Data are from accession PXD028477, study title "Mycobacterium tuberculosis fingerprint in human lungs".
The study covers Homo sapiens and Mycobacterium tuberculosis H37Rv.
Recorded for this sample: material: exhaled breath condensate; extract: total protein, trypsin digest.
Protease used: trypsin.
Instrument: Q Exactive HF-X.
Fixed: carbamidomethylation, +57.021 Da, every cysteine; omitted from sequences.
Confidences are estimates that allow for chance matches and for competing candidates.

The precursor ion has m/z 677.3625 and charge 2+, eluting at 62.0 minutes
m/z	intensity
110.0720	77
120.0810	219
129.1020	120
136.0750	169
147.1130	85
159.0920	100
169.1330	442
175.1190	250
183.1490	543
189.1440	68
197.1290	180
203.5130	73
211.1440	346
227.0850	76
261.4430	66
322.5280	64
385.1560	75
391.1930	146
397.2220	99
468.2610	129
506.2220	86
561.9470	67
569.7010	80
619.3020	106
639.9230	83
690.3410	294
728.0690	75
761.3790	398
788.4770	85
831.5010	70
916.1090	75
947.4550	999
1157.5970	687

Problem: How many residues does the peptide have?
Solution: 12 residues in total.

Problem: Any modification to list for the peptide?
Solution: No, nothing to report.

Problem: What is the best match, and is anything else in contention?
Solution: PVPIWAALDTDR, 0.99

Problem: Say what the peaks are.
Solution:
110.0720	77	?
120.0810	219	?
129.1020	120	?
136.0750	169	?
147.1130	85	?
159.0920	100	imm W
169.1330	442	a2
175.1190	250	y1
183.1490	543	int PI-CO
189.1440	68	?
197.1290	180	b2
203.5130	73	?
211.1440	346	int PI
227.0850	76	?
261.4430	66	?
322.5280	64	?
385.1560	75	?
391.1930	146	y3
397.2220	99	int PIW
468.2610	129	int PIWA
506.2220	86	y4
561.9470	67	?
569.7010	80	?
619.3020	106	y5
639.9230	83	?
690.3410	294	y6
728.0690	75	?
761.3790	398	y7
788.4770	85	?
831.5010	70	?
916.1090	75	?
947.4550	999	y8
1157.5970	687	y10

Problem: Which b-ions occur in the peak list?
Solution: b2.

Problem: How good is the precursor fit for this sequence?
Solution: A theoretical m/z of 677.3617 puts the error at +1.2 ppm.

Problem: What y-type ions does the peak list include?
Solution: y1, y3, y4, y5, y6, y7, y8 and y10.